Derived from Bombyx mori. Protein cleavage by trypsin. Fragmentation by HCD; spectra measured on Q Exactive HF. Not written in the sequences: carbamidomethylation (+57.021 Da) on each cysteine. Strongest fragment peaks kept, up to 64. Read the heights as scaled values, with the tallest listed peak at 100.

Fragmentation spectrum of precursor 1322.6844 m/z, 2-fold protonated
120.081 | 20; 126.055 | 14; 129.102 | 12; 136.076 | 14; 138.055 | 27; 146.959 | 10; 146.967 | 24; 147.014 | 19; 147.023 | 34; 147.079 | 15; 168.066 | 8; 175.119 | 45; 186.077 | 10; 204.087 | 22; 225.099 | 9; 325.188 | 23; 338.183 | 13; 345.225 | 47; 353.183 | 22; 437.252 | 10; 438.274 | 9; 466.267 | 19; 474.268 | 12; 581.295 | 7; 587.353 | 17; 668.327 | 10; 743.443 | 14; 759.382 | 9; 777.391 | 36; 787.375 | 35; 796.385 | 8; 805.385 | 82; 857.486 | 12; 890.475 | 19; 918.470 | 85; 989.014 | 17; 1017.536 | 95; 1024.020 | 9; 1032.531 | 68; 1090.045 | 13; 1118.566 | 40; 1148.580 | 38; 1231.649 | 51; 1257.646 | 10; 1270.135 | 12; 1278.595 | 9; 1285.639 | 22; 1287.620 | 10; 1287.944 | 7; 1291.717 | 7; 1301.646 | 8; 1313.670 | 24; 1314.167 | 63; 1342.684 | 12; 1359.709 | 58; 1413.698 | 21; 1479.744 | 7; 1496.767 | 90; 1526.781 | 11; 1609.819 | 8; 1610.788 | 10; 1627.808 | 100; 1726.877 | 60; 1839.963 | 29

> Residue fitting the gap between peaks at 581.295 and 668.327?
That is a gap of 87.032, so it matches serine (S) (residue mass 87.032).

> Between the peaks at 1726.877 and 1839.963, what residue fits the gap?
The spacing of 113.086 matches leucine or isoleucine (L/I), whose residue mass is 113.084.

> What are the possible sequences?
{"(pyro)-QAGLIDSHLVMHQLTCNGVLEGIR": "secure"}

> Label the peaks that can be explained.
175.119  y1
225.099  internal SH
325.188  a4
338.183  internal SHL
345.225  y3
353.183  b4
437.252  internal SHLV
438.274  a5
466.267  b5
474.268  y4
581.295  b6
587.353  y5
668.327  b7
743.443  y7
777.391  a8
787.375  b8-18
805.385  b8
857.486  y8
890.475  a9
918.470  b9
989.014  y17(2+)
1017.536  b10
1024.020  y18-17(2+)
1032.531  y18(2+)
1090.045  y19(2+)
1118.566  y10
1148.580  b11
1231.649  y11
1257.646  a12
1285.639  b12
1313.670  precursor-18(2+)
1314.167  precursor-17(2+)
1342.684  y12-17
1359.709  y12
1413.698  b13
1479.744  y13-17
1496.767  y13
1526.781  b14
1609.819  b15-18
1726.877  y15
1839.963  y16

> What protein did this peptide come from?
Myosin heavy chain, muscle (A0A8R2LWZ0), residues 687 to 710 (not unique: other genes encoding it, 27).

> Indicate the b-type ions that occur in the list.
b4, b5, b6, b7, b8, b9, b10, b11, b12, b13 and b14.

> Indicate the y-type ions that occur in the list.
y1, y3, y4, y5, y7, y8, y10, y11, y12, y13, y15, y16, y17, y18 and y19.